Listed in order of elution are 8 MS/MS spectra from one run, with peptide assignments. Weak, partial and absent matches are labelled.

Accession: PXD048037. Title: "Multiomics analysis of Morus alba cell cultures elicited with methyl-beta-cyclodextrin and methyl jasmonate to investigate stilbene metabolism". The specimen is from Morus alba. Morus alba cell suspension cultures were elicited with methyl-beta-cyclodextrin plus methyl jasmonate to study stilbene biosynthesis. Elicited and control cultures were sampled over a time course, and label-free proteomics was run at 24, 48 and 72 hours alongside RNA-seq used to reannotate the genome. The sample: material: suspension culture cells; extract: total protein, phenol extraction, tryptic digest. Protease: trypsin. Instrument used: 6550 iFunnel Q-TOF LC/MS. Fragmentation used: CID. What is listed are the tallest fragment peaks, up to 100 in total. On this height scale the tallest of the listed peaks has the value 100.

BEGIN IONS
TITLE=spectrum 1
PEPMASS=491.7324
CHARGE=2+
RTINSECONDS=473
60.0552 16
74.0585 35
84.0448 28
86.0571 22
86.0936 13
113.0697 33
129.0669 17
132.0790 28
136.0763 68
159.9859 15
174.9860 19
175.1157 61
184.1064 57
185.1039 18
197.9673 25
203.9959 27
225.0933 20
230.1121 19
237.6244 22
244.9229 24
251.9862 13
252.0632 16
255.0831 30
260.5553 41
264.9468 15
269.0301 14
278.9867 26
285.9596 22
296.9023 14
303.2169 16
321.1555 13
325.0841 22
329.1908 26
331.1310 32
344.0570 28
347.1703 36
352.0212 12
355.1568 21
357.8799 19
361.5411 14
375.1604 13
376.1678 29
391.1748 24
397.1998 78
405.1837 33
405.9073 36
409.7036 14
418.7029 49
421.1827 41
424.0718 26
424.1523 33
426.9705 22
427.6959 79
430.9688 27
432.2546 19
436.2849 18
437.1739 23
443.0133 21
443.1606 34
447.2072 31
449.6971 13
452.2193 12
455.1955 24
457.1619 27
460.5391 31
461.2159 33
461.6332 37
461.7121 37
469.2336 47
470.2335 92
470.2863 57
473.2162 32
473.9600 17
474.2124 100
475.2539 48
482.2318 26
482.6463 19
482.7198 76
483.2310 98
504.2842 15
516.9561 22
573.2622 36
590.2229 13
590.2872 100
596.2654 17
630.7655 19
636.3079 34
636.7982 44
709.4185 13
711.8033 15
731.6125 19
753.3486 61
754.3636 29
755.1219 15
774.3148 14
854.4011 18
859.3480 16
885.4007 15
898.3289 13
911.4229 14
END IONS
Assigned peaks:
175.1157,y(1)
475.2539,y(3)
590.2872,y(4)
753.3486,y(5)
854.4011,y(6)
427.6959,y(6)^2+
911.4229,y(7)
129.0669,b(2)
230.1121,b(3)
329.1908,y(2)-NH3
573.2622,y(4)-NH3
418.7029,y(6)-H2O^2+
447.2072,y(7)-H2O^2+
375.1604,b(4)-H2O
482.7198,precursor-H2O^2+
74.0585,immonium T
84.0448,immonium E-H2O
136.0763,immonium Y
Possible identities: {"AGTYDEK[Carbamyl]R": "high"}
Modified residues: carbamylation on K7
Elemental formula: C40H63N13O16
Monoisotopic mass: 981.4516 Da
Matched intensity: 26%
From protein: Malate dehydrogenase (L484_018688, W9S9W9)
Location: 170-177

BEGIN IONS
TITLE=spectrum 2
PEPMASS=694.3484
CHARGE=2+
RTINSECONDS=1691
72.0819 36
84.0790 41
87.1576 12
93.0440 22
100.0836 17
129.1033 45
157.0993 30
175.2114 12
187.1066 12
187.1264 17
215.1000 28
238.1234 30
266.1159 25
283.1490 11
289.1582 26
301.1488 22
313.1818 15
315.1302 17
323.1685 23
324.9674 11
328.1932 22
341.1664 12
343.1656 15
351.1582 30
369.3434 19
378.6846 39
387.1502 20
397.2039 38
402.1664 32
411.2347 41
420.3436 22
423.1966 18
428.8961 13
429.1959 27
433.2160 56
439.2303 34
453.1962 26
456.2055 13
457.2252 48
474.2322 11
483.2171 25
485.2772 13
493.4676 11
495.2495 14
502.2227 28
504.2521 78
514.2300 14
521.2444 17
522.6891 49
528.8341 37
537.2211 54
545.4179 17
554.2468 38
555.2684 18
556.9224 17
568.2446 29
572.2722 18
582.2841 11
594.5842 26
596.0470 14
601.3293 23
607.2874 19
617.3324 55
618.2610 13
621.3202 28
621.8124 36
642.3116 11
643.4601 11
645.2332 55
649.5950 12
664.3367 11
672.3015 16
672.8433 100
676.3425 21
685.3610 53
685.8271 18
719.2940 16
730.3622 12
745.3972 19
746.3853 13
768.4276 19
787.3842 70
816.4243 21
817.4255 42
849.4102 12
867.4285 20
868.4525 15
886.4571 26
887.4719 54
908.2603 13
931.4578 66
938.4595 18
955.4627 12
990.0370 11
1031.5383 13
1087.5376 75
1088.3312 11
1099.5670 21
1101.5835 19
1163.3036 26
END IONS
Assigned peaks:
289.1582,y(3)
433.2160,y(5)
504.2521,y(6)
617.3324,y(7)
745.3972,y(8)
816.4243,y(9)
931.4578,y(10)
1087.5376,y(12)
301.1488,b(2)
572.2722,b(5)
955.4627,b(9)
607.2874,b(13)^2+
457.2252,y(10)-H2O^2+
621.3202,y(13)-NH3^2+
439.2303,b(4)-H2O
554.2468,b(5)-H2O
867.4285,b(8)-NH3
938.4595,b(9)-NH3
685.8271,precursor-NH3^2+
315.1302,internal DAQ
328.1932,internal K[Carbamyl]GV
72.0819,immonium V
Possible identities: {"EK[Carbamyl]GVDAQIASGGGR": "moderate", "[Carbamyl]-EKGVDAQIASGGGR": "very low"}
Positional isomers that this scan does not fully resolve.
From protein: 2,3-bisphosphoglycerate-independent phosphoglycerate mutase (L484_022764, W9SCE4)
Location: 193-206

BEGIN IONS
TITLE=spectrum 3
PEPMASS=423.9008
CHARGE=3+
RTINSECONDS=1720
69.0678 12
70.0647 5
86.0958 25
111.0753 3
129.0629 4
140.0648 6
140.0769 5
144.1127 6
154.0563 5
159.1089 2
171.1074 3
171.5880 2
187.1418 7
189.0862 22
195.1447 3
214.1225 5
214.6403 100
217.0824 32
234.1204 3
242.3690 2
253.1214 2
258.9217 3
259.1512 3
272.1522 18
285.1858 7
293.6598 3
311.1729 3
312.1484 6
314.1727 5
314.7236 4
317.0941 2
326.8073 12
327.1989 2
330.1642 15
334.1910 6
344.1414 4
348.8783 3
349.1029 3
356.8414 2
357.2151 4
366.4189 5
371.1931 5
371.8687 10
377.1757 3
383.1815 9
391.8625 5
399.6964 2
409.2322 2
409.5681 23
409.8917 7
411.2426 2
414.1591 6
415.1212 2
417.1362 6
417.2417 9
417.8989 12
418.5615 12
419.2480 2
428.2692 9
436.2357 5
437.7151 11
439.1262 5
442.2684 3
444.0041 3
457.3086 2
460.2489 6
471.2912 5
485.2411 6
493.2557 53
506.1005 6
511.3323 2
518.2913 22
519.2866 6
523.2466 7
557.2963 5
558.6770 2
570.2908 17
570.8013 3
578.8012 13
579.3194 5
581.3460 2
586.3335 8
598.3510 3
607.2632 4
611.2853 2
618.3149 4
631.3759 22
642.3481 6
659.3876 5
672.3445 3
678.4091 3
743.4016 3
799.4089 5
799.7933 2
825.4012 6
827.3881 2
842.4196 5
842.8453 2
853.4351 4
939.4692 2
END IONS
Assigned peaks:
428.2692,y(3)
214.6403,y(3)^2+
272.1522,y(4)^2+
672.3445,y(5)
493.2557,y(8)^2+
578.8012,y(9)^2+
285.1858,b(2)
598.3510,b(5)
842.4196,b(7)
939.4692,b(8)
411.2426,y(3)-NH3
853.4351,y(7)-NH3
570.2908,y(9)-NH3^2+
825.4012,b(7)-NH3
417.8989,precursor-H2O^3+
344.1414,internal VED
70.0647,immonium P
86.0958,immonium L/I
Possible identities: {"IK[Carbamyl]DVVEDPRR": "high", "[Carbamyl]-IKDVVEDPRR": "very low"}
Positional isomers that this scan does not fully resolve.
Modified residues: carbamylation on K2
Elemental formula: C53H92N18O18
Monoisotopic mass: 1268.6837 Da
Matched intensity: 38%
From protein: dihydrolipoyllysine-residue succinyltransferase (L484_011938, W9R4B7)
Location: 410-419

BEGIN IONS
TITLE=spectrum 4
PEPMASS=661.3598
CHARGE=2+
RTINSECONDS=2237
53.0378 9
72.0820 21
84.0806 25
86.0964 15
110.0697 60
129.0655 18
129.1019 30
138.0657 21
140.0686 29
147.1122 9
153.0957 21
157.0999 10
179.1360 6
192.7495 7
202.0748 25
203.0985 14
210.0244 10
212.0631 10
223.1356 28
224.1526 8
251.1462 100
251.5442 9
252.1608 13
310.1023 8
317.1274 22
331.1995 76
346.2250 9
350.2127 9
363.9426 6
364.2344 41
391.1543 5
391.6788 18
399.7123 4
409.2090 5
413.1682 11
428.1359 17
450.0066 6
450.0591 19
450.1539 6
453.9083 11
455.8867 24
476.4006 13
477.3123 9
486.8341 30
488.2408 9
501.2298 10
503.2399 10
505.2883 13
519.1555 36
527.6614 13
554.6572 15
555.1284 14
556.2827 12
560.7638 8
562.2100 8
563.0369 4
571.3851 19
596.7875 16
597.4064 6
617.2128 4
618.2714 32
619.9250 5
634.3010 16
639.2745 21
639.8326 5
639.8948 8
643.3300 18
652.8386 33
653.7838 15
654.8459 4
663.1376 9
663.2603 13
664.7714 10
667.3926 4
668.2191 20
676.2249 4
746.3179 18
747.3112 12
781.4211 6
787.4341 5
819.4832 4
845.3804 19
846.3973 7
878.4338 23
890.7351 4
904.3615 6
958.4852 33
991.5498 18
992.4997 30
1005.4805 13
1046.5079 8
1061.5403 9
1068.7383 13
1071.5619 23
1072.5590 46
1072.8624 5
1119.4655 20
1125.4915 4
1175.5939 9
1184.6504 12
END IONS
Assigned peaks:
147.1122,y(1)
331.1995,y(3)
503.2399,y(5)
618.2714,y(6)
746.3179,y(7)
958.4852,y(9)
1071.5619,y(10)
1184.6504,y(11)
251.1462,b(2)
364.2344,b(3)
477.3123,b(4)
819.4832,b(7)
1175.5939,b(11)
129.1019,y(1)-H2O
346.2250,b(3)-H2O
652.8386,precursor-NH3^2+
72.0820,immonium V
84.0806,immonium K-NH3
86.0964,immonium L/I
110.0697,immonium H
Possible identities: {"HLIIVQDGDPSK": "very high"}
Modified residues: none
Elemental formula: C58H96N16O19
Monoisotopic mass: 1320.7038 Da
Matched intensity: 35%

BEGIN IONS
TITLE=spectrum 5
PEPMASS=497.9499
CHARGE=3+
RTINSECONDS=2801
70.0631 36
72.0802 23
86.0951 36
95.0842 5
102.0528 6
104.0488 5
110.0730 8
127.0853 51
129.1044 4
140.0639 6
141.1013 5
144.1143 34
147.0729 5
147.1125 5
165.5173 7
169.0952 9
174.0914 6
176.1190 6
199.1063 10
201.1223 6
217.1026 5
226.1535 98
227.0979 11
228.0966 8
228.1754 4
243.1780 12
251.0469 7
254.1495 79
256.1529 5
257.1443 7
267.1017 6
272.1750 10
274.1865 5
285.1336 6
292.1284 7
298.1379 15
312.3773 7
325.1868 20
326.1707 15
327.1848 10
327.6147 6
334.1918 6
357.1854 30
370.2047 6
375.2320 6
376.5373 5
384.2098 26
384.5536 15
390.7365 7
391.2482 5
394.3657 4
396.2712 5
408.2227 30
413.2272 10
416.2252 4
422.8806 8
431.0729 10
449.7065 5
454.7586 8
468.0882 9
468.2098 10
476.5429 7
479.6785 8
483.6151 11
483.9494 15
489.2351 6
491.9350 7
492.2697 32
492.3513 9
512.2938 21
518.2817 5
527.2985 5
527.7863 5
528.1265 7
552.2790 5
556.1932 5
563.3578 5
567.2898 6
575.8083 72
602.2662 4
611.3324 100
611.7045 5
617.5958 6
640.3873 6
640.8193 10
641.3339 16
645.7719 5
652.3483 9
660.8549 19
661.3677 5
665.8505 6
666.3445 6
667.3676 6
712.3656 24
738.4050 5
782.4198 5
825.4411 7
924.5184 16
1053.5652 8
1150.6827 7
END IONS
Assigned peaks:
274.1865,y(2)
375.2320,y(3)
512.2938,y(4)
641.3339,y(5)
712.3656,y(6)
413.2272,y(7)^2+
924.5184,y(8)
1053.5652,y(9)
527.2985,y(9)^2+
575.8083,y(10)^2+
384.2098,y(10)^3+
611.3324,y(11)^2+
660.8549,y(12)^2+
667.3676,b(6)
334.1918,b(6)^2+
390.7365,b(7)^2+
518.2817,y(9)-H2O^2+
567.2898,y(10)-NH3^2+
652.3483,y(12)-NH3^2+
254.1495,b(2)-NH3
127.0853,b(2)-H2O^2+
325.1868,b(3)-NH3
144.1143,a(1)
243.1780,a(2)
491.9350,precursor-H2O^3+
492.2697,precursor-NH3^3+
141.1013,internal AP-CO
169.0952,internal AP
201.1223,internal TV
298.1379,internal APE
326.1707,internal PEV
70.0631,immonium P
72.0802,immonium V
86.0951,immonium L/I
110.0730,immonium H
Possible identities: {"K[Carbamyl]VAPEVIAEHTVR": "high"}
Modified residues: carbamylation on K1
Elemental formula: C65H110N20O20
Monoisotopic mass: 1490.8205 Da
Matched intensity: 57%
From protein: Fructose-bisphosphate aldolase (L484_013807, W9R450)
Location: 237-249

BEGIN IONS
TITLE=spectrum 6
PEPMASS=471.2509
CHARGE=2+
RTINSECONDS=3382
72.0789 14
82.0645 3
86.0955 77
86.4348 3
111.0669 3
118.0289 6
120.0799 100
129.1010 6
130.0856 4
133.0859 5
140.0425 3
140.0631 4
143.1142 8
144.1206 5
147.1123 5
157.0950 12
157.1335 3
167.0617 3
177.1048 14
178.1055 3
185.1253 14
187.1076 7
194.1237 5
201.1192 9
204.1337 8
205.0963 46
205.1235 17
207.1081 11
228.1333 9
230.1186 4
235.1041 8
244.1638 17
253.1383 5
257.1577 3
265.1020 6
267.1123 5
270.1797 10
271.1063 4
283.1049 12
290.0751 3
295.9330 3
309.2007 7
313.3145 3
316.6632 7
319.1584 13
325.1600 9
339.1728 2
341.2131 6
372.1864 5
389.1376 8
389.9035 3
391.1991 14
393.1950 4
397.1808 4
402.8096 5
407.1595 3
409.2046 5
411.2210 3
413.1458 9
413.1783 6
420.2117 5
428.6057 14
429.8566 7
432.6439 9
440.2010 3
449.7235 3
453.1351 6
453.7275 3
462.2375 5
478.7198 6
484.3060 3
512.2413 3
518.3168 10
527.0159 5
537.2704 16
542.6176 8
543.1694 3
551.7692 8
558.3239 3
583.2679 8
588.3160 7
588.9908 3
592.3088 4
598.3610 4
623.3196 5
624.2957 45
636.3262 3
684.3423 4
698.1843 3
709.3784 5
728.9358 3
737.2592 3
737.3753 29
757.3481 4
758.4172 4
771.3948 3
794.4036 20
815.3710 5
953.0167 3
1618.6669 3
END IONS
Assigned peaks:
147.1123,y(1)
204.1337,y(2)
228.1333,b(2)
391.1991,b(3)
462.2375,b(4)
737.3753,b(6)
129.1010,y(1)-H2O
130.0856,y(1)-NH3
187.1076,y(2)-NH3
86.0955,immonium L/I
Possible identities: {"NIYAM[Oxidation]KGK via the M+1 peak": "very low"}

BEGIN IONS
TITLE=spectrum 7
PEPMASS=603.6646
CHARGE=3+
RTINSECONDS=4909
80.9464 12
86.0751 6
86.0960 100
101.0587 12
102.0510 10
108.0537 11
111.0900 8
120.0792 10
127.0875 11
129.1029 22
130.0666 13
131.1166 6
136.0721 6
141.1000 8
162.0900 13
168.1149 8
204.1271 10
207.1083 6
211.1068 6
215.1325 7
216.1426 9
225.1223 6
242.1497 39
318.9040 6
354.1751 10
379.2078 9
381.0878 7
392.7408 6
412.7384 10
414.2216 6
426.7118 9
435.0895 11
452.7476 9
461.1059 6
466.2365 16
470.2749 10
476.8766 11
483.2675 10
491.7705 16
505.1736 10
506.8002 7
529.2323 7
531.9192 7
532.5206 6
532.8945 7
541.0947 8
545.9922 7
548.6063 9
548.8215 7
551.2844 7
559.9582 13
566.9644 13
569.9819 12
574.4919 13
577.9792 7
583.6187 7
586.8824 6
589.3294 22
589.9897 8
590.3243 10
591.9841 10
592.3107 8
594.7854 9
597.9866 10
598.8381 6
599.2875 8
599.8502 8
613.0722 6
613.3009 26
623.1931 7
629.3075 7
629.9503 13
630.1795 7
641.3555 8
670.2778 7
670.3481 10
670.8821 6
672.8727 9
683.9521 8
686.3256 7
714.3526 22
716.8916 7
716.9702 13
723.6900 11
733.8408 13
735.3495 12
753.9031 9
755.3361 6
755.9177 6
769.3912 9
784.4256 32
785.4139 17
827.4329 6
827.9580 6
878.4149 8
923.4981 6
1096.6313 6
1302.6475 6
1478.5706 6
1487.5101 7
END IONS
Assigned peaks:
379.2078,y(3)
466.2365,y(4)
613.3009,y(5)
714.3526,y(6)
827.4329,y(7)
414.2216,y(7)^2+
670.3481,y(11)^2+
755.9177,y(12)^2+
784.4256,y(13)^2+
242.1497,b(2)
470.2749,b(4)
491.7705,b(8)^2+
598.8381,b(10)^2+
225.1223,b(2)-NH3
483.2675,b(8)-NH3^2+
590.3243,b(10)-NH3^2+
597.9866,precursor-NH3^3+
86.0960,immonium L/I
120.0792,immonium F
Possible identities: {"LQGK[Carbamyl]KPWTLTFSFGR": "moderate", "LQGKK[Carbamyl]PWTLTFSFGR": "very low"}
Positional isomers that this scan does not fully resolve.

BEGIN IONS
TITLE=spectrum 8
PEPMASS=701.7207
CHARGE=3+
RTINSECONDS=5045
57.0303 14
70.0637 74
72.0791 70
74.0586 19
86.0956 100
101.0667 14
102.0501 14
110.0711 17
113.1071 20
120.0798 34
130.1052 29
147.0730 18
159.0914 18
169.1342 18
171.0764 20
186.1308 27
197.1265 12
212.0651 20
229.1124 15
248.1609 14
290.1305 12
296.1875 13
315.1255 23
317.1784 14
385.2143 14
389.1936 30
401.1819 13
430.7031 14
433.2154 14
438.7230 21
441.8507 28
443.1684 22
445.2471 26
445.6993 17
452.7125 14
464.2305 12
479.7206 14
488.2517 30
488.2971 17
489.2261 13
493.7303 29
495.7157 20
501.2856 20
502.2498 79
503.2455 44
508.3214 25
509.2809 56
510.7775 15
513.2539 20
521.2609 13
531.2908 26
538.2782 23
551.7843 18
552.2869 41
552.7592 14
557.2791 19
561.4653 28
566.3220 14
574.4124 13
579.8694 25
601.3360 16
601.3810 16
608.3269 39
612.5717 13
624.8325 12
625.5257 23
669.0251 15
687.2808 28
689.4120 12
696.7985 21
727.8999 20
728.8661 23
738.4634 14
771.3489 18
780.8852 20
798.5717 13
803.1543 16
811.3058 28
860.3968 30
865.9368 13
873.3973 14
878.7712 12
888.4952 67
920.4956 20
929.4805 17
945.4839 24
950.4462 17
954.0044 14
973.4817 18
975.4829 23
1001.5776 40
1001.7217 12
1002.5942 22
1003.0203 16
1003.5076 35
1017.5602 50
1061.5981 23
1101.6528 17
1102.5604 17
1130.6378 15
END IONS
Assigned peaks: none
Possible identities: no reliable match